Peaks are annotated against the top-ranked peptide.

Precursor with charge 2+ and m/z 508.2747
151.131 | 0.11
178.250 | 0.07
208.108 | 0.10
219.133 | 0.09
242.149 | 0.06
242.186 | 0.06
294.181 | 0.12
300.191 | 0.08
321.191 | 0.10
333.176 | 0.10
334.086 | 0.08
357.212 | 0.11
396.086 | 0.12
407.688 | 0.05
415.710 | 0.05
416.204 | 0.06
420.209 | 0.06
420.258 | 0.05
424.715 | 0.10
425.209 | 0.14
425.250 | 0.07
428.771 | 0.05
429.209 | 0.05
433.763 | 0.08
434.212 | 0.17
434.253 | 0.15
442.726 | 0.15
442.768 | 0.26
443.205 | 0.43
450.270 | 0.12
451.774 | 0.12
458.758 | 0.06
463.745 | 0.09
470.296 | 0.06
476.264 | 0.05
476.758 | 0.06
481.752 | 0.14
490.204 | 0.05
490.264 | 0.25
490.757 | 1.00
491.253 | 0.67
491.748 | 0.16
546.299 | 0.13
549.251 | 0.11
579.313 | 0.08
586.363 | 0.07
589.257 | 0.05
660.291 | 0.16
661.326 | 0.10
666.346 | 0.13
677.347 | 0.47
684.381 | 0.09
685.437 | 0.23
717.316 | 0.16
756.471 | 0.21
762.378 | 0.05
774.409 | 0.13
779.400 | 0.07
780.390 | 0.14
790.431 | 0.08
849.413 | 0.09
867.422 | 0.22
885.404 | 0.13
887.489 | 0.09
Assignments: 208.108 = b2-H2O, 219.133 = y2, 321.191 = b3-H2O, 333.176 = y3, 420.209 = y4, 434.212 = b8-NH3²⁺, 442.726 = b8²⁺, 450.270 = b4-NH3, 549.251 = y5, 579.313 = b5-NH3, 666.346 = b6-NH3, 677.347 = y6, 779.400 = b7-H2O, 780.390 = b7-NH3, 790.431 = y7, 867.422 = b8-NH3, 887.489 = y8
Candidate sequences:
1) QPIKESNSL: confident, 99%
Mods: none
Protein: Ubiquitin carboxyl-terminal hydrolase 24 (USP24, Q9UPU5)
Location: 1353-1361
Measured neutral mass: 1014.535 Da
Residues the ladder does not order: none

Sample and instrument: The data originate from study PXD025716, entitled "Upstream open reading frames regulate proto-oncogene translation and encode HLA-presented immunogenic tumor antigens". The sample originates from Homo sapiens. Digestion: none; peptides measured without protease treatment. Spectra were acquired by CID fragmentation.